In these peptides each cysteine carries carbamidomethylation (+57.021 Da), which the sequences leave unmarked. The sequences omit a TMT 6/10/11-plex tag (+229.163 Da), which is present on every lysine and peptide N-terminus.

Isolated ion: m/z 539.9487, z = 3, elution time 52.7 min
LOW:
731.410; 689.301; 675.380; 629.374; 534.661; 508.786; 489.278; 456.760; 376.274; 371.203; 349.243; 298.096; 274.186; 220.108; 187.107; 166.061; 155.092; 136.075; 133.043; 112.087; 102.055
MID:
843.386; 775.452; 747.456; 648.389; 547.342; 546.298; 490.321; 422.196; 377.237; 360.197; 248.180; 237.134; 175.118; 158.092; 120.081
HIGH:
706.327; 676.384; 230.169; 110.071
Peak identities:
y1 +R: 175.118
y2 +V: 274.186
y4 +TN: 489.278
y5 +G: 546.298
y6 +C: 706.327
y7 +H: 843.386
y7(2+): 422.196
b1 +F: 377.237
b2 +L: 490.321
b3 +G: 547.342
b4 +E: 676.384
b5 +V: 775.452
b6(2+) +H: 456.760
y1-NH3: 158.092
y3-NH3: 371.203
y6-NH3: 689.301
a1: 349.243
a4: 648.389
a5: 747.456
internal-VH: 237.134
internal-HC: 298.096
E immonium: 102.055
H immonium: 110.071
R-NH3 immonium: 112.087
F immonium: 120.081
C(cam) immonium: 133.043
tag ion: 230.169
Proposed sequence: FLGEVHCGTNVR - 0.99
PTMs: only the fixed ones
Molecular formula: C67[13C]4H113N20[15N]O20S
Calculated mass: 1616.8296 Da
Error: -3.3 ppm
Bond coverage: 10 of 11
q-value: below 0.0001
Protein match: Protein-arginine deiminase type-2 (Padi2, Q08642)
Location: 649-660
Species: Mus musculus
Residues whose order the peaks leave open: T9-N10

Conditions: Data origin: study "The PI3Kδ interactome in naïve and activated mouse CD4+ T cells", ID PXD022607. Source species: Mus musculus. Sample conditions: material: CD4+ T cell blasts; extract: streptavidin affinity purification; mixed: p110δ-AviTag vs control pull-down, unstimulated vs TCR-stimulated. Digestion enzyme: trypsin. Fragment spectra were generated by HCD and measured on Q Exactive Plus.